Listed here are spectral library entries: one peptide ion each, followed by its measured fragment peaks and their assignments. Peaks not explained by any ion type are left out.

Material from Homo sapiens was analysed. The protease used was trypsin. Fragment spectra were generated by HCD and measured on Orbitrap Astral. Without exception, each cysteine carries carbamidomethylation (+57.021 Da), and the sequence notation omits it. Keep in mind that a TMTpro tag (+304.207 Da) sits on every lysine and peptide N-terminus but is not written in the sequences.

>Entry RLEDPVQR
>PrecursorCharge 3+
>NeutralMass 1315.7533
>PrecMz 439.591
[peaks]
m/z 112.087, y 54, annotation immonium R-NH3
m/z 158.092, y 34, annotation y1-NH3
m/z 175.119, y 236, annotation y1
m/z 228.132, y 14, annotation int. VQ
m/z 231.162, y 78, annotation b1^2
m/z 250.152, y 31, annotation y4^2
m/z 286.150, y 74, annotation y2-NH3
m/z 303.177, y 32, annotation y2
m/z 325.187, y 20, annotation int. PVQ
m/z 352.223, y 68, annotation b3^2
m/z 400.734, y 19, annotation b4-H2O^2
m/z 402.245, y 29, annotation y3
m/z 409.738, y 629, annotation b4^2
m/z 458.262, y 75, annotation b5^2
m/z 482.273, y 79, annotation y4-NH3
m/z 499.298, y 999, annotation y4
m/z 507.795, y 66, annotation b6^2
m/z 557.370, y 58, annotation b2-NH3
m/z 571.826, y 21, annotation b7^2
m/z 597.297, y 17, annotation y5-NH3
m/z 614.326, y 68, annotation y5
m/z 686.416, y 26, annotation b3-NH3
m/z 743.368, y 23, annotation y6
m/z 801.445, y 17, annotation b4-NH3
m/z 818.466, y 21, annotation b4
m/z 856.454, y 53, annotation y7
Confidence in the match: very strong, 99%

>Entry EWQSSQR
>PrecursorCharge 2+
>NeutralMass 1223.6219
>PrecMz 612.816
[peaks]
m/z 112.086, y 178, annotation immonium R-NH3
m/z 158.092, y 206, annotation y1-NH3
m/z 159.091, y 247, annotation immonium W
m/z 175.118, y 999, annotation y1
m/z 286.150, y 205, annotation y2-NH3
m/z 303.176, y 160, annotation y2
m/z 305.215, y 106, annotation whole tag
m/z 373.185, y 106, annotation y3-NH3
m/z 390.209, y 211, annotation y3
m/z 406.262, y 129, annotation a1
m/z 434.257, y 565, annotation b1
m/z 460.217, y 94, annotation y4-NH3
m/z 477.240, y 249, annotation y4
m/z 603.813, y 120, annotation precursor-H2O^2
m/z 605.300, y 150, annotation y5
m/z 620.337, y 339, annotation b2
m/z 748.393, y 354, annotation b3
m/z 774.346, y 126, annotation y6-NH3
m/z 791.376, y 975, annotation y6
m/z 835.424, y 134, annotation b4
m/z 904.450, y 94, annotation b5-H2O
m/z 922.458, y 131, annotation b5
m/z 1032.499, y 104, annotation b6-H2O
Confidence in the match: very strong, 99%

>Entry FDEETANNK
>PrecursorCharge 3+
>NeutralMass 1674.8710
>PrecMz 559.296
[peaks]
m/z 145.097, y 124, annotation int. TA-CO
m/z 173.091, y 73, annotation int. TA
m/z 186.086, y 65, annotation int. AN
m/z 283.184, y 49, annotation y2^2
m/z 305.213, y 493, annotation whole tag
m/z 424.286, y 47, annotation a1
m/z 451.319, y 523, annotation y1
m/z 452.282, y 354, annotation b1
m/z 548.335, y 117, annotation y2-NH3
m/z 565.361, y 359, annotation y2
m/z 567.310, y 723, annotation b2
m/z 662.378, y 218, annotation y3-NH3
m/z 668.356, y 183, annotation a3
m/z 679.403, y 293, annotation y3
m/z 696.351, y 999, annotation b3
m/z 733.417, y 67, annotation y4-NH3
m/z 750.445, y 56, annotation y4
m/z 797.400, y 149, annotation a4
m/z 825.394, y 758, annotation b4
m/z 898.444, y 63, annotation a5
m/z 908.430, y 347, annotation b5-H2O
m/z 926.444, y 177, annotation b5
m/z 997.481, y 53, annotation b6
Confidence in the match: very strong, 99%